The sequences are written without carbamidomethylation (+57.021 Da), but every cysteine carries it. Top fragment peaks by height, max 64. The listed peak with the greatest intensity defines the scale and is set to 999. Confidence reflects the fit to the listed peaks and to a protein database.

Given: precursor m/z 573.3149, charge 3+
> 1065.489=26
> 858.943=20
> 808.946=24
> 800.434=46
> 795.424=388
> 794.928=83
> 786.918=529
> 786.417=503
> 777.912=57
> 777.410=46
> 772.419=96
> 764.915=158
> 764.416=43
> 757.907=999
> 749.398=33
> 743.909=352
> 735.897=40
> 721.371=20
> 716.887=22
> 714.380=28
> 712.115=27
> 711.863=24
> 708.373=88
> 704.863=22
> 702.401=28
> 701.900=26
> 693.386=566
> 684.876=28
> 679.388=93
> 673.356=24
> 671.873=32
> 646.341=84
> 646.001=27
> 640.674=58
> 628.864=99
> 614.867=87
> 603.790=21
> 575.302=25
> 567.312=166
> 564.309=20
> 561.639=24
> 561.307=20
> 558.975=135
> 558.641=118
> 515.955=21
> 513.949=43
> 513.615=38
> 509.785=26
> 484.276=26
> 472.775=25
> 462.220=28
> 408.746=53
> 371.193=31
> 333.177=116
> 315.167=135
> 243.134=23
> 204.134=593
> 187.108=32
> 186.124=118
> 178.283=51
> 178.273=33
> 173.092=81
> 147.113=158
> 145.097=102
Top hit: TALARFRQAQLEEGK
Match confidence: high
Mods: none; Molecular formula: C74H124N24O23; Monoisotopic mass: 1716.9271 Da; Error: -2.5 ppm; Intensity explained: 70%; Cleavages seen: 10 of 14; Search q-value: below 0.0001; Observed mass: 1716.923 Da; Order not shown by the fragments: A4-R7, A9-Q10
Marked peaks: b_13²⁺ 757.91, y_2 204.13, b_12²⁺ 693.39, b_14²⁺ M+1 786.92, b_14²⁺ 786.42, p-H2O³⁺ 567.31, y_13-NH3²⁺ 764.92, y_1 147.11, y_3-H2O 315.17, y_2-H2O 186.12, y_3 333.18, a_2 145.10, b_11²⁺ 628.86, y_12-NH3²⁺ 708.37, b_2 173.09, b_14-NH3²⁺ 777.91, b_7²⁺ 408.75, y_14-NH3²⁺ 800.43, b_14-H2O²⁺ 777.41, y_13-H2O²⁺ 764.42, b_13-NH3²⁺ 749.40, y_2-NH3 187.11, QLE internal 371.19, b_12-NH3²⁺ 684.88, y_4 462.22, y_5 575.30, b_8²⁺ 472.78, y_14²⁺ 808.95, LE internal 243.13, y_12²⁺ 716.89, y_13³⁺ 515.96

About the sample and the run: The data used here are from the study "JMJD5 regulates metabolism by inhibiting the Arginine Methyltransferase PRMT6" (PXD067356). Species listed for the study: Homo sapiens and Mus musculus. Sample conditions: genotype: JMJD5 catalytically dead mutant. Peptides were produced with trypsin as the protease. Precursors were fragmented using HCD; instrument: Orbitrap Fusion Lumos.